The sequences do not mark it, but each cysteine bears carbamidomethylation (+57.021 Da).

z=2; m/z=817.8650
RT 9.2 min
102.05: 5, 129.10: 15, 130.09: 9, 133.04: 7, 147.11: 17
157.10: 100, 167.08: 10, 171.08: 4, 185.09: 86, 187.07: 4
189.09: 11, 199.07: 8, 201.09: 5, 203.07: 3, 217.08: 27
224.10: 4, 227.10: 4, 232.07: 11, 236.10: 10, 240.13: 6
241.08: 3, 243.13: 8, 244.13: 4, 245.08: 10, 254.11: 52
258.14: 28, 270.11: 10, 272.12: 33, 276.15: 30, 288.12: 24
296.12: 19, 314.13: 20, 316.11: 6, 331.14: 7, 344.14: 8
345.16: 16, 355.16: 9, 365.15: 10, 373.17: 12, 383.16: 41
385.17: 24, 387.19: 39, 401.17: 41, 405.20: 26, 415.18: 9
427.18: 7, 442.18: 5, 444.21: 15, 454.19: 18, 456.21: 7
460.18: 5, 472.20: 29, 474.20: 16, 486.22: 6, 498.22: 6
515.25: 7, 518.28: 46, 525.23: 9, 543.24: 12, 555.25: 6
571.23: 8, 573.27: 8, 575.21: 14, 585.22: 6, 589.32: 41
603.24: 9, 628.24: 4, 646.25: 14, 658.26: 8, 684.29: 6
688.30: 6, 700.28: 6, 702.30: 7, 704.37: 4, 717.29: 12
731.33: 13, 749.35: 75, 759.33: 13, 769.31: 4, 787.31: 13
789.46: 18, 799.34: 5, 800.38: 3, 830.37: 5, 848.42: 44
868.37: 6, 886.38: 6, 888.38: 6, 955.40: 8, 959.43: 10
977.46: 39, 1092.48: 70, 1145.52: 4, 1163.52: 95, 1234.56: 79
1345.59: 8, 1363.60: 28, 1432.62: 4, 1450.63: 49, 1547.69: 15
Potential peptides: {"SPSEAADEVCALEEK": "99%"}
Mods: only the fixed ones; Monoisotopic mass: 1633.7141 Da; Error: +0.8 ppm; Share of listed intensity explained: 84%; Precursor neutral mass: 1633.715 Da; Order taken from the database: none
What each peak is: 157.10: a2, 1163.52: y10, 185.09: b2, 1234.56: y11, 749.35: y6, 1092.48: y9, 254.11: b3-H2O, 1450.63: y13, 518.28: y4, 848.42: y7, 383.16: b4-H2O, 401.17: b4, 589.32: y5, 977.46: y8, 387.19: y3-H2O, 272.12: b3, 276.15: y2, 472.20: b5, 1363.60: y12, 258.14: y2-H2O, 217.08: SE internal, 405.20: y3, 385.17: PSEA internal, 288.12: SEA internal, 314.13: PSE internal, 296.12: PSE-H2O internal, 454.19: b5-H2O, 147.11: y1, 474.20: CALE internal, 345.16: CAL internal, 1547.69: y14, 129.10: y1-H2O, 444.21: a5, 787.31: b8, 373.17: a4, 543.24: b6, 232.07: CA internal, 189.09: SE-CO internal, 167.08: b2-H2O, 245.08: DE internal, 270.11: SEA-H2O internal, 525.23: b6-H2O, 130.09: y1-NH3, 415.18: ADEV internal, 1345.59: y12-H2O, 243.13: LE internal, 199.07: SE-H2O internal, 344.14: DEV internal, 331.14: VCA internal, 515.25: a6, 456.21: PSEAA internal, 133.04: immonium C(cam), 316.11: ADE internal, 886.38: b9, 868.37: b9-H2O, 201.09: EA internal, 460.18: EVCA internal, 102.05: immonium E, 187.07: AD internal, 1432.62: y13-H2O, 244.13: a3

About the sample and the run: Digested with trypsin. The measurements were made on Orbitrap Fusion Lumos.